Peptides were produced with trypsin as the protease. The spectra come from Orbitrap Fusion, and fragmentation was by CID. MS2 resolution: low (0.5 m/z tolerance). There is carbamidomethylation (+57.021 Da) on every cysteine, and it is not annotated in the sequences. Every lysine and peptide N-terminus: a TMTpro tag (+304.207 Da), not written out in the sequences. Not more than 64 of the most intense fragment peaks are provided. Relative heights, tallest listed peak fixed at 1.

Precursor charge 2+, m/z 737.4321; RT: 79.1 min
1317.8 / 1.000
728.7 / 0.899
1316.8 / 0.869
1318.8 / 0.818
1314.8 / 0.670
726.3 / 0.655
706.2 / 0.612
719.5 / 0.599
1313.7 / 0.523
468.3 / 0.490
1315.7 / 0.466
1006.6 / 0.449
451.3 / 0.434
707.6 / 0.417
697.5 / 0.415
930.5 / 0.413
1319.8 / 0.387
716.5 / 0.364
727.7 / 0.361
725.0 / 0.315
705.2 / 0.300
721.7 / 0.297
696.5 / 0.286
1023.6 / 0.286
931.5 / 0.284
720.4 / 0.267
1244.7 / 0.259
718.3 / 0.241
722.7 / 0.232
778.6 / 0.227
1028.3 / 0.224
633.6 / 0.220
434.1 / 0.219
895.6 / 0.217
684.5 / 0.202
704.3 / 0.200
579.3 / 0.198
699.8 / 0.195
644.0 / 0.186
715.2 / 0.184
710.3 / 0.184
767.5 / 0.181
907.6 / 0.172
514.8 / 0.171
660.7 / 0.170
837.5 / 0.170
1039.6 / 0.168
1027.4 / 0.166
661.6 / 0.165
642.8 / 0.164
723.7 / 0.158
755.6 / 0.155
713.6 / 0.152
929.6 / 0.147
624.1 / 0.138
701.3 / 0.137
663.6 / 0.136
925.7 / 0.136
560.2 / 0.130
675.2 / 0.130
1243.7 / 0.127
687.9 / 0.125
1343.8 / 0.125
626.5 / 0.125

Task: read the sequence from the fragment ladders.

A neutral mass of 1472.850 Da follows from the precursor at m/z 737.4321 with charge 2+.

y series, read from the C-terminus, starting from water plus a proton (19.018):
y1 451.3: +432.3 = K(+304.21)
y2 579.3: +128.0 = Q
y3 707.6: +128.3 = Q
y4 778.6: +71.0 = A
y5 907.6: +129.0 = E
y6 1006.6: +99.0 = V
Gap from the last y ion to MH+: 467.3 = Y with the terminal +304.21

b-ion series, N-terminus onward, starting at 1.007 (a proton):
b1 468.3: +467.3 = Y with the terminal +304.21
b3 696.5: +228.2 = a gap that could be D + L/I, or E + V, or M + P, or N + N
b4 767.5: +71.0 = A
b5 895.6: +128.1 = Q
b6 1023.6: +128.0 = Q
From the last b ion to the whole peptide (MH+, less water): 432.2 = K(+304.21)

The sequence assigned to this spectrum is YVEAQQK, and its computed mass is 1472.848 Da.

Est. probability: 0.99
Assigned peaks: 451.3 is y1 | 468.3 is b1 | 579.3 is y2 | 696.5 is b3 | 707.6 is y3 | 728.7 is parent-H2O 2+ | 767.5 is b4 | 778.6 is y4 | 895.6 is b5 | 907.6 is y5 | 1006.6 is y6 | 1023.6 is b6